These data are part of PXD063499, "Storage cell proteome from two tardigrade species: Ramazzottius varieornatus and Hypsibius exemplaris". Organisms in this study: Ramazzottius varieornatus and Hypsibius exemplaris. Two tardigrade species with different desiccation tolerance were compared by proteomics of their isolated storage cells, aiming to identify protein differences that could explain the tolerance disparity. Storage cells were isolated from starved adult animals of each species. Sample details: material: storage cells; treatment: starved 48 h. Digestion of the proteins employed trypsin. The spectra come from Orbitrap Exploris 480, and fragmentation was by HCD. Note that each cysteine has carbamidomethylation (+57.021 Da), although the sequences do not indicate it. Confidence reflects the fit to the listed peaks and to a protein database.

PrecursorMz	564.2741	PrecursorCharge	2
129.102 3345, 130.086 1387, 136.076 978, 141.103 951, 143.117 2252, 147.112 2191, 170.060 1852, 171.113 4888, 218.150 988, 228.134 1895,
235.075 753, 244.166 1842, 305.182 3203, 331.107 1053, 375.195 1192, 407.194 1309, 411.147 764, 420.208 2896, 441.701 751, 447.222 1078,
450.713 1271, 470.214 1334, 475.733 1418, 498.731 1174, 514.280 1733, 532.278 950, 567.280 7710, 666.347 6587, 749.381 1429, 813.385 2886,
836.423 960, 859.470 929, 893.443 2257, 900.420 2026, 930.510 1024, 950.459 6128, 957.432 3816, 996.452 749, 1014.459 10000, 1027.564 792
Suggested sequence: LGGSM[+15.9949]VFDSAK - 0.99
Modified residues: oxidation on M5
Mass error: +0.7 ppm
Explained intensity: 83%
Cleavages seen: 10 of 10
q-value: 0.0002
Species: Ramazzottius varieornatus
Observed mass: 1126.534 Da
Residues whose order the peaks leave open: none
Interpreted peaks: y1-H2O = 129.102, y1-NH3 = 130.086, a2 = 143.117, y1 = 147.112, b2 = 171.113, y2 = 218.150, b3 = 228.134, internal-SM[+15.9949] = 235.075, y3 = 305.182, y7-CH4SO²⁺ = 375.195, y7²⁺ = 407.194, y4 = 420.208, y8-H2O²⁺ = 441.701, y8²⁺ = 450.713, y9-H2O²⁺ = 470.214, y10-H2O²⁺ = 498.731, precursor-CH4SO²⁺ = 532.278, y5 = 567.280, y6 = 666.347, y7-CH4SO = 749.381, y7 = 813.385, y9-CH4SO = 893.443, y8 = 900.420, y10-CH4SO = 950.459, y9 = 957.432, y10-H2O = 996.452, y10 = 1014.459